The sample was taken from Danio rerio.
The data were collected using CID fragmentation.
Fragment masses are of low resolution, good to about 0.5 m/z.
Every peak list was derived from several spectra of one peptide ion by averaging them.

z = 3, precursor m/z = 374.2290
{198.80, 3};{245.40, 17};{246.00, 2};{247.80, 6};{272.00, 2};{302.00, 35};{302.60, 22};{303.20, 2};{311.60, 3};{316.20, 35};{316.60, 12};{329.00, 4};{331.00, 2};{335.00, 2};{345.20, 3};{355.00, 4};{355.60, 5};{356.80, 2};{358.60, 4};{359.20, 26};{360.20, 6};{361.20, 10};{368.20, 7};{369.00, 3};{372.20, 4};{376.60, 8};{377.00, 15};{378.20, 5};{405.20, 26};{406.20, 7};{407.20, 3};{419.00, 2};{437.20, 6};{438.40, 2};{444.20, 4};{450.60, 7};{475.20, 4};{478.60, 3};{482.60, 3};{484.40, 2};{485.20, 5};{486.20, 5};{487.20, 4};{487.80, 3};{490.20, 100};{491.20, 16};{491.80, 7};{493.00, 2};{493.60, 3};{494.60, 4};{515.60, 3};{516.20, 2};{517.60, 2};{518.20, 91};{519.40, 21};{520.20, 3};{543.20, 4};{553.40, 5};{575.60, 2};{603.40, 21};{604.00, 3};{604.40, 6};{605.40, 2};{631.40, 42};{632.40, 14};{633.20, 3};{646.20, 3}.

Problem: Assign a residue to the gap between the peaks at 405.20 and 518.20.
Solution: Here the gap is 113.00, a match for leucine or isoleucine (L/I) with its residue mass of 113.08.

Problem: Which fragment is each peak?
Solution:
302.00: y5(2+)
316.20: b6(2+)
359.20: y3-H2O or y6(2+)
377.00: y3
405.20: b4
406.20: b4 iso1
490.20: y4
491.20: y4 iso1
518.20: b5
603.40: y5
631.40: b6
632.40: b6 iso1

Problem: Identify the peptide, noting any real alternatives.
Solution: HVPALILETK - 99%

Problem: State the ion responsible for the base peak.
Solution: m/z 490.20 is y4: the last 4 residues (LETK), charge 1+.